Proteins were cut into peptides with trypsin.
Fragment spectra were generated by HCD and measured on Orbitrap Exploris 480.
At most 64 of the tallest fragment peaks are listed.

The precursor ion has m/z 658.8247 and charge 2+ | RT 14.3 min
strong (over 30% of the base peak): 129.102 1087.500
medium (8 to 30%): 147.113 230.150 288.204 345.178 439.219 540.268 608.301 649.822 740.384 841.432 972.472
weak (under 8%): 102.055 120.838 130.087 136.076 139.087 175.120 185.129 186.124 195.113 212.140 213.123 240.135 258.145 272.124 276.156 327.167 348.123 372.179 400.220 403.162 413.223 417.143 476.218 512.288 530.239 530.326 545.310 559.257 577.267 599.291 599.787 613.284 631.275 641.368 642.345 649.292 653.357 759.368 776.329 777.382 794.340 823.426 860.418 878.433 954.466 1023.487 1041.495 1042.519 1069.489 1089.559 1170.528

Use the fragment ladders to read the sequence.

Given a precursor m/z of 658.8247 and a charge of 2+, the neutral mass equals 1315.635 Da.

Stepping through the y ions from the C-terminus, beginning from water plus a proton (19.018):
y1 147.113: +128.095 = K
y2 276.156: +129.043 = E
y3 439.219: +163.063 = Y
y4 540.268: +101.049 = T
y5 653.357: +113.089 = L/I
y6 740.384: +87.027 = S
y7 841.432: +101.048 = T
y8 972.472: +131.040 = M
y9 1087.500: +115.028 = D
Subtracting the last y ion from MH+: 229.14 = a gap that fits K + T (order open)

b ladder from the N-terminus, baseline proton = 1.007:
b2 230.150: +229.143 = a gap that fits K + T (order open)
b3 345.178: +115.028 = D
b4 476.218: +131.040 = M
b5 577.267: +101.049 = T
b7 777.382: +200.115 = a gap that fits L/I + S, or T + V (order open)
b8 878.433: +101.051 = T
b9 1041.495: +163.062 = Y
b10 1170.528: +129.033 = E
End of the b ladder to MH+ - H2O: 128.10 = K

Reading, N- to C-terminus: [229.143 Da]DMTSLTYEK (unresolved stretches are given as masses). L is written for L/I.

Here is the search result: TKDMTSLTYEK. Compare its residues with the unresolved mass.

TK accounts for the 229.143 gap (calc. 229.143).
The whole peptide comes to 1315.633 Da, against 1315.635 measured.

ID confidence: very high
Identified fragments:
y9	1087.500
y1-H2O	129.102
y8	972.472
b2	230.150
y7	841.432
y10^2	608.301
b3	345.178
y6	740.384
y4	540.268
y3	439.219
y1	147.113
precursor-H2O^2	649.822
b2-H2O	212.140
y9-H2O	1069.489
y2	276.156
y5	653.357
y2-H2O	258.145
imm. Y	136.076
y1-NH3	130.087
b4	476.218
b3-H2O	327.167
b7	777.382
b8	878.433
b8-H2O	860.418
y10-NH3^2	599.787
b10	1170.528
b5	577.267
b2-NH3	213.123
imm. E	102.055
b9	1041.495
b9-H2O	1023.487
y10-H2O^2	599.291
y7-H2O	823.426
b5-H2O	559.257
y8-H2O	954.466
b7-H2O	759.368
int. DMT	348.123